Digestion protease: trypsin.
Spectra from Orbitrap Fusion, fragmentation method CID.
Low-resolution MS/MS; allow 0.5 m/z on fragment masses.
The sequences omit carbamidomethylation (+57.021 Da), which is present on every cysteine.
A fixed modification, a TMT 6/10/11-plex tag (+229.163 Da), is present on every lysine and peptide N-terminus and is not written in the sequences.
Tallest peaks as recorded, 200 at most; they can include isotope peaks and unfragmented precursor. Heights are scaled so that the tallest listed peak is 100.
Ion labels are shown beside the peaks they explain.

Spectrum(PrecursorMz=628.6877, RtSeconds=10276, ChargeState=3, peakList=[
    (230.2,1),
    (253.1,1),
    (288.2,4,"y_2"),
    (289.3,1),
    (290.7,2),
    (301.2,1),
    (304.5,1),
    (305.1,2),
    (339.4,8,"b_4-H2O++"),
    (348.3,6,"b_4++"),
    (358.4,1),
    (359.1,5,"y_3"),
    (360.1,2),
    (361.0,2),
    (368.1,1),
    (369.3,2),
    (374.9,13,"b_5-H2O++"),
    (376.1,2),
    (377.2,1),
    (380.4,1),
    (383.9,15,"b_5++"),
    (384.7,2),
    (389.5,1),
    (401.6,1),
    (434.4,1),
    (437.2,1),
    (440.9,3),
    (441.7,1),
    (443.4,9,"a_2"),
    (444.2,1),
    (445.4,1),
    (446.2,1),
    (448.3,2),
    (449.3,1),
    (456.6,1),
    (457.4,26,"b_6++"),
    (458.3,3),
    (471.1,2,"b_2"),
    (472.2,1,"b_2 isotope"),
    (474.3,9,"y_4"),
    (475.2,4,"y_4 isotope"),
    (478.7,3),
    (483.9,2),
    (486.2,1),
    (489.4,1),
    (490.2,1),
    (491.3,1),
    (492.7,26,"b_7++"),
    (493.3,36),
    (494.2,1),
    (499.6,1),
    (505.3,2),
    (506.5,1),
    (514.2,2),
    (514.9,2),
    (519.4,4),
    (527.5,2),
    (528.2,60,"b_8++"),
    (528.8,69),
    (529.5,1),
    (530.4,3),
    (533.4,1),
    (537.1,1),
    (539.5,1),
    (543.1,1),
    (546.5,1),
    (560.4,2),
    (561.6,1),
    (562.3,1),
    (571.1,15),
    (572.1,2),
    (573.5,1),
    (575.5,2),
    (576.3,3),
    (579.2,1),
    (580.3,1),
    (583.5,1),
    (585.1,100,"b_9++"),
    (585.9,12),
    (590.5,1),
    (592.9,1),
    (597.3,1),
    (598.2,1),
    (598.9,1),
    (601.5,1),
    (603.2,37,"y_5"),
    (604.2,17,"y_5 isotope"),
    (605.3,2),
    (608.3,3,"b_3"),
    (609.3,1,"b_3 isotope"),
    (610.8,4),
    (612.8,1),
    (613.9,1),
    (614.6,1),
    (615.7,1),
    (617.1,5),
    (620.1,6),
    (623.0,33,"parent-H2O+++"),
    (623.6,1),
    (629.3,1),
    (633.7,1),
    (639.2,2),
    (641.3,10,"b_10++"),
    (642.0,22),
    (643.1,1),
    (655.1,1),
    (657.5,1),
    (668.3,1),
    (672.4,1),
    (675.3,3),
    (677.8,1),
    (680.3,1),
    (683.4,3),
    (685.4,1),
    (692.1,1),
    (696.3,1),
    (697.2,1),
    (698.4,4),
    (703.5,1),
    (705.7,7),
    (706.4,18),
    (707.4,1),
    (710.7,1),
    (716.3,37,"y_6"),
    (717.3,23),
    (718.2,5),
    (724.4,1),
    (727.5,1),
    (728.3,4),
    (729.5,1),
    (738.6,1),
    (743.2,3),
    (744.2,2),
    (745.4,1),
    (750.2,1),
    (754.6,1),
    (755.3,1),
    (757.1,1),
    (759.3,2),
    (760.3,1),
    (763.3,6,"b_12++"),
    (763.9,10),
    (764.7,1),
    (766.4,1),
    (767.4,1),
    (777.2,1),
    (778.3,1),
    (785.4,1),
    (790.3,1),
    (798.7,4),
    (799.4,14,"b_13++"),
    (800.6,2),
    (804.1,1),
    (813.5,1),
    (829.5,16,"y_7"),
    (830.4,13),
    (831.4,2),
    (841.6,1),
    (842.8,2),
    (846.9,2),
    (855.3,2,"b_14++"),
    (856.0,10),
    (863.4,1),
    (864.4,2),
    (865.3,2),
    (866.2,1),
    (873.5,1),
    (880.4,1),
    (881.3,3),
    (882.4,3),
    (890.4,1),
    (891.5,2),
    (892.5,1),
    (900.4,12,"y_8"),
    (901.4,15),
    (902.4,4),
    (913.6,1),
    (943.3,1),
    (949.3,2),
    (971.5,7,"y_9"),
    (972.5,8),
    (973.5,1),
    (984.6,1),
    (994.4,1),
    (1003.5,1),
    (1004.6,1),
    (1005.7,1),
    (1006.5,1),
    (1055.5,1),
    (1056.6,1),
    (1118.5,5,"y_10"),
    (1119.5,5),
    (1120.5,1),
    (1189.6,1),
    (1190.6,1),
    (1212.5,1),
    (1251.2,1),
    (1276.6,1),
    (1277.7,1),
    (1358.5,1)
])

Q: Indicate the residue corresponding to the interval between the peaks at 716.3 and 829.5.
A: For a gap of 113.2, the match is leucine or isoleucine (L/I), with residue mass 113.1.

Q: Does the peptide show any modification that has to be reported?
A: No.

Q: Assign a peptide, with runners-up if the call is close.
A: QLHSAFAALLEDALR (0.99)